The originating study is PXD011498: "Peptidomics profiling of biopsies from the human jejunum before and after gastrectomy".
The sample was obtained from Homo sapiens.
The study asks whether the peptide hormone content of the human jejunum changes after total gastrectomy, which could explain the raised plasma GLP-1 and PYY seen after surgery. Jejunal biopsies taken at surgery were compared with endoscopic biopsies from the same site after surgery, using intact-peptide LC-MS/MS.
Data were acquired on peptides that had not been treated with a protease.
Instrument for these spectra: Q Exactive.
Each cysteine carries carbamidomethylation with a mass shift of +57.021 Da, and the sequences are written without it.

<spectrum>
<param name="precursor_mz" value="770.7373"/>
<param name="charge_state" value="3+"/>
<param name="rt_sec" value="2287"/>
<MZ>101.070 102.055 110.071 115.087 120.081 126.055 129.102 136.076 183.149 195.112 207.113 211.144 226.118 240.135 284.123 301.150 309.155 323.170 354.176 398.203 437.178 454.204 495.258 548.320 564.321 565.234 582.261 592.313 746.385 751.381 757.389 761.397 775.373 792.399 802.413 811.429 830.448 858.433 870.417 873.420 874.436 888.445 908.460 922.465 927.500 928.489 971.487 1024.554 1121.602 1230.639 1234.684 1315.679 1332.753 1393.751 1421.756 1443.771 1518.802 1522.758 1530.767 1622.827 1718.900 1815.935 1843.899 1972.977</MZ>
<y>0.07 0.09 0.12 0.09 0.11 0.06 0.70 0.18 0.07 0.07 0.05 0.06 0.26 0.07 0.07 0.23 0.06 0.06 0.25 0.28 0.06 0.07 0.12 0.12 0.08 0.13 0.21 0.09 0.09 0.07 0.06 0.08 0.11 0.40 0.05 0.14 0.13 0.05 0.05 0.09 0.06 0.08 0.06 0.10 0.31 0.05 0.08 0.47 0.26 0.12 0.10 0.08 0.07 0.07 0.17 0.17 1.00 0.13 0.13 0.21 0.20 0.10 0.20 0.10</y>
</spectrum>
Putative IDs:
* GGNPQQPLPPPAGKPQGPPPPPQG (prob. 99%)
Precursor mass error: -0.7 ppm; Protein: Basic salivary proline-rich protein 3 (PRB3, Q04118); Protein's organism: Homo sapiens; Observed mass: 2309.190 Da
Matched peaks:
mz,ion
101.070,Q immonium
226.118,int(PAG)
284.123,y3-NH3
301.150,y3
323.170,int(PPQ)
354.176,int(PQQ)
398.203,y4
437.178,b5-NH3
454.204,b5
495.258,y5
548.320,int(PPPAGK)
565.234,b6-NH3
582.261,b6
592.313,y6
746.385,y8
751.381,y16-NH3++
775.373,b8-NH3
792.399,b8
802.413,b17-H2O++
811.429,b17++
874.436,y9
971.487,y10
1421.756,y15
1518.802,y16
1718.900,b18
1815.935,b19